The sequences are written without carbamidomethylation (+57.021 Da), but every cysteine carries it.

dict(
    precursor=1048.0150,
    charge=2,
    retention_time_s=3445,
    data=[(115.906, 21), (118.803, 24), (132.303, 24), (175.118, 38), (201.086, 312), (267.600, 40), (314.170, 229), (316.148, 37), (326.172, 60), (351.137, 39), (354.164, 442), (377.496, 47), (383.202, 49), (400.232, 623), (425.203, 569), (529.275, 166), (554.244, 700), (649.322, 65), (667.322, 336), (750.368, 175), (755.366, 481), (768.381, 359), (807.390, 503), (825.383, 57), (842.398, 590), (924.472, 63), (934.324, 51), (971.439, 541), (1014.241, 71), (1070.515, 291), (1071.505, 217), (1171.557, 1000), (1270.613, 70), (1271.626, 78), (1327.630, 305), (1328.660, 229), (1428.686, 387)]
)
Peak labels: y1 +R (175.118) | y3 +PQ (400.232) | y4 +E (529.275) | y6 +PE (755.366) | y7 +S (842.398) | y8 +E (971.439) | y9 +V (1070.515) | y10 +T (1171.557) | y11 +V (1270.613) | y12 +G (1327.630) | y13 +T (1428.686) | b3 +[Gln->pyro-Glu]-QEL (354.164) | b4 +A (425.203) | b5 +E (554.244) | b6 +L (667.322) | b7 +T (768.381) | b8 +G (825.383) | b9 +V (924.472) | y3-NH3 (383.202) | b6-H2O (649.322) | b7-H2O (750.368) | b8-H2O (807.390) | a3 (326.172) | internal AE (201.086) | internal ELA (314.170) | internal VES (316.148) | y11+i (1271.626)
Top hit: [Gln->pyro-Glu]-QELAELTGVTVESPEEPQR (confidence 0.99)
Modified residues: cyclisation to pyroglutamate on the N-terminus; Elemental formula: C89H143N23O35; Mass error: +1.8 ppm; Matched intensity: 92%; Bonds covered: 14 of 18; Neutral mass: 2094.015 Da; Order not fixed by the main ion series: Q1-L3, P14-E15, P17-Q18

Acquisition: Source organism: Homo sapiens. The spectra were recorded with HCD fragmentation.